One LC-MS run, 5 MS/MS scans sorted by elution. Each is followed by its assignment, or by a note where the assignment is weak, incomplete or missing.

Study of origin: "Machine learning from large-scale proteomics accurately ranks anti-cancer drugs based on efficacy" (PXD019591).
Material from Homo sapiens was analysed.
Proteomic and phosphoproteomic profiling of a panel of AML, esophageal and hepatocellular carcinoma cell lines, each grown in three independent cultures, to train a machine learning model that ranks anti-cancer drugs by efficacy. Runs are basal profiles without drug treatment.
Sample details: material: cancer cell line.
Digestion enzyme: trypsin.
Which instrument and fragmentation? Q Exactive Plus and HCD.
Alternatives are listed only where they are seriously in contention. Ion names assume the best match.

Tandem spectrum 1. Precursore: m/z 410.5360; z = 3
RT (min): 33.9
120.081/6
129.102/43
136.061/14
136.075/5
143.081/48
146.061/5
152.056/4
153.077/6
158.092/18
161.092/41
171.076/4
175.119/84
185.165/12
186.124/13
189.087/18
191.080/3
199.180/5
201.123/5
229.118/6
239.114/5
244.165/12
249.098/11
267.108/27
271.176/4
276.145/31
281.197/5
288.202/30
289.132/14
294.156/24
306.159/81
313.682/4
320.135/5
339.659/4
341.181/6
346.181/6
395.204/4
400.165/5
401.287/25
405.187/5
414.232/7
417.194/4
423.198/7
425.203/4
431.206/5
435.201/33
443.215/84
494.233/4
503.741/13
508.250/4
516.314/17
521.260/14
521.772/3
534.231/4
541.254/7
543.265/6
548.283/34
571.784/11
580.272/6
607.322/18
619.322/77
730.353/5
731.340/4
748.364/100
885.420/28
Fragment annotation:
* 175.119 = y1
* 306.159 = y2
* 435.201 = y3
* 548.283 = y4
* 619.322 = y5
* 748.364 = y6
* 885.420 = y7
* 443.215 = y7^2
* 521.260 = y9^2
* 571.784 = y10^2
* 189.087 = b2
* 158.092 = y1-NH3
* 289.132 = y2-NH3
* 417.194 = y3-H2O
* 730.353 = y6-H2O
* 731.340 = y6-NH3
* 171.076 = b2-H2O
* 161.092 = a2
* 239.114 = int HE-CO
* 249.098 = int HE-H2O
* 267.108 = int HE
* 294.156 = int GVH
* 395.204 = int TGVH
* 423.198 = int GVHE
Possible sequences:
* STGVHEALEMR (99%)

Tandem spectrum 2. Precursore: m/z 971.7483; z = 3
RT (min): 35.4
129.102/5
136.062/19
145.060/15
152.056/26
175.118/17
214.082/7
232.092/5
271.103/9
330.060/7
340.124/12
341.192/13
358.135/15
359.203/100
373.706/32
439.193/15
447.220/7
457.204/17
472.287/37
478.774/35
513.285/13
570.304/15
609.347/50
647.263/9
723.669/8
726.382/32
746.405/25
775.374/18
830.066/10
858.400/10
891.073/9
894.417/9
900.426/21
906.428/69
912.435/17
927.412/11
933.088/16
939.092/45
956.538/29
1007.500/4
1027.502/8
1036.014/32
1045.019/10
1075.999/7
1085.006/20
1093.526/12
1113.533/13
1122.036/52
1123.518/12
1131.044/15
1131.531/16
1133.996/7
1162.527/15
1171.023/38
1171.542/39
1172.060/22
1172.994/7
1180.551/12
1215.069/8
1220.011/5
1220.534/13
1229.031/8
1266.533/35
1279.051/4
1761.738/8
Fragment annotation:
* 175.118 = y1
* 359.203 = y3
* 472.287 = y4
* 609.347 = y5
* 746.405 = y6
* 373.706 = y6^2
* 956.538 = y8
* 478.774 = y8^2
* 775.374 = y13^2
* 1133.996 = y19^2
* 1220.011 = y21^2
* 145.060 = b2
* 232.092 = b3
* 647.263 = b8
* 341.192 = y3-H2O
* 513.285 = y9-H3PO4^2
* 570.304 = y10-H3PO4^2
* 726.382 = y13-H3PO4^2
* 1085.006 = y19-H3PO4^2
* 1171.023 = y21-H3PO4^2
* 214.082 = b3-H2O
* 271.103 = b4-H2O
* 358.135 = b5-H2O
* 457.204 = b6-H2O
* 1266.533 = b14-H3PO4
* 1229.031 = b24-H3PO4^2
* 939.092 = precursor-H3PO4^3
Possible sequences:
* SGSGSVGN[Deamidated]GS[Phospho]SRYSPSQNS[Phospho]PIHHIPSR (90%)

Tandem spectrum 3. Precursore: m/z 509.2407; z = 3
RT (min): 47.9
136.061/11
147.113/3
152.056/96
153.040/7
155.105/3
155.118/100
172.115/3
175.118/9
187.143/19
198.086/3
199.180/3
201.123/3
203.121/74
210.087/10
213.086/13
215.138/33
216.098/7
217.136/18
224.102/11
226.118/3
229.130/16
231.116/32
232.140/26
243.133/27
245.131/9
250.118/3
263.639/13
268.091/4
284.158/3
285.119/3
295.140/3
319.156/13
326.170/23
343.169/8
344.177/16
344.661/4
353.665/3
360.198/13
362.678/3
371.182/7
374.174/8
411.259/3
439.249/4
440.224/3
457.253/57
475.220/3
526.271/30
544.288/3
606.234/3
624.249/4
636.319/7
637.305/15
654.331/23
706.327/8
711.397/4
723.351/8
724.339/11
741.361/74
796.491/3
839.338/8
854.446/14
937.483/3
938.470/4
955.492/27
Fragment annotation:
* 175.118 = y1
* 232.140 = y2
* 360.198 = y3
* 457.253 = y4
* 229.130 = y4^2
* 624.249 = y5
* 839.338 = y7
* 231.116 = b2
* 343.169 = y3-NH3
* 440.224 = y4-NH3
* 526.271 = y5-H3PO4
* 606.234 = y5-H2O
* 263.639 = y5-H3PO4^2
* 654.331 = y6-H3PO4
* 741.361 = y7-H3PO4
* 371.182 = y7-H3PO4^2
* 854.446 = y8-H3PO4
* 955.492 = y9-H3PO4
* 203.121 = a2
* 187.143 = int TL-CO
* 198.086 = int SQ-H2O
* 201.123 = int LS
* 215.138 = int TL
* 216.098 = int SQ
* 217.136 = int ML-CO
* 226.118 = int PQ
* 243.133 = int LE
* 245.131 = int ML
* 374.174 = int MLE
* 475.220 = int MLET
Possible sequences:
* VMLETLSQS[Phospho]PQGR (99%)

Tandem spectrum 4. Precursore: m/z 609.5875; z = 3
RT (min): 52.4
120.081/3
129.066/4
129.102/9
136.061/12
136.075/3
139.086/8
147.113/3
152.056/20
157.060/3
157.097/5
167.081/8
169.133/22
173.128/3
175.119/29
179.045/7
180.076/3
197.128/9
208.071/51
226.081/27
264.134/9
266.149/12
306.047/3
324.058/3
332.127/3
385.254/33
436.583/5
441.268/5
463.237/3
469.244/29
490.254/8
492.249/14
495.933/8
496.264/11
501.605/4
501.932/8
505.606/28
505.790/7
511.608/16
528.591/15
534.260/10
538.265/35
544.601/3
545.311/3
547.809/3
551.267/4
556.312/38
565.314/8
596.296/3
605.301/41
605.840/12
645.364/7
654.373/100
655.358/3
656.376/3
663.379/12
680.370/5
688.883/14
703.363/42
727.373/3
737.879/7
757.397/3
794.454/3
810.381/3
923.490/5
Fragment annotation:
* 175.119 = y1
* 385.254 = y3
* 490.254 = y8^2
* 605.301 = y10^2
* 703.363 = y12^2
* 469.244 = y12^3
* 441.268 = y8-H3PO4^2
* 505.790 = y9-H3PO4^2
* 556.312 = y10-H3PO4^2
* 596.296 = y10-H2O^2
* 654.373 = y12-H3PO4^2
* 737.879 = y13-H3PO4^2
* 157.060 = b2-H3PO4
* 324.058 = b3-H3PO4
* 169.133 = int PV-CO
* 197.128 = int PV
Possible sequences:
* S[Phospho]SS[Phospho]PVTELASRS[Phospho]PIR (55%)
* SS[Phospho]S[Phospho]PVTELASRS[Phospho]PIR (30%)
* S[Phospho]SS[Phospho]PVTELAS[Phospho]RSPIR (10%)
These differ only in where the modification sits.

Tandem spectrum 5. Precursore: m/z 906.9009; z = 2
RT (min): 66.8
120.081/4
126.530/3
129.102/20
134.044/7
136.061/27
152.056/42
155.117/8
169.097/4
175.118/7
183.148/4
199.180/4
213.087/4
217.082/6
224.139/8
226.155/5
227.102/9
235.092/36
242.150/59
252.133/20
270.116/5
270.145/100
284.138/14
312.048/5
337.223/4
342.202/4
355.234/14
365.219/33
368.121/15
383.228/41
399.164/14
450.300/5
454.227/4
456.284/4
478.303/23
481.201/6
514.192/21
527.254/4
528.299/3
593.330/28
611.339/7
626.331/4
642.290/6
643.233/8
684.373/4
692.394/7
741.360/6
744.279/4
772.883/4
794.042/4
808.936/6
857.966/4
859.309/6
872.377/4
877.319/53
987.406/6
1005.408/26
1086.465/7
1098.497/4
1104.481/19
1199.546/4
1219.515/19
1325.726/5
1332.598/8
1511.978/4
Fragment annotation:
* 134.044 = y1
* 235.092 = y2
* 877.319 = y7
* 1005.408 = y8
* 1104.481 = y9
* 1219.515 = y10
* 1332.598 = y11
* 368.121 = b3
* 481.201 = b4
* 217.082 = y2-H2O
* 859.309 = y7-H2O
* 987.406 = y8-H2O
* 1086.465 = y9-H2O
* 270.145 = b3-H3PO4
* 383.228 = b4-H3PO4
* 611.339 = b6-H3PO4
* 226.155 = int KP
* 284.138 = int PW
* 342.202 = int LLD
* 399.164 = int PWD
* 456.284 = int LDVK
* 514.192 = int PWDD
* 643.233 = int PWDDE
* 744.279 = int PWDDET
Possible sequences:
* SS[Phospho]ILLDVKPWDDETD (80%)
* S[Phospho]SILLDVKPWDDETD (15%)
These differ only in where the modification sits.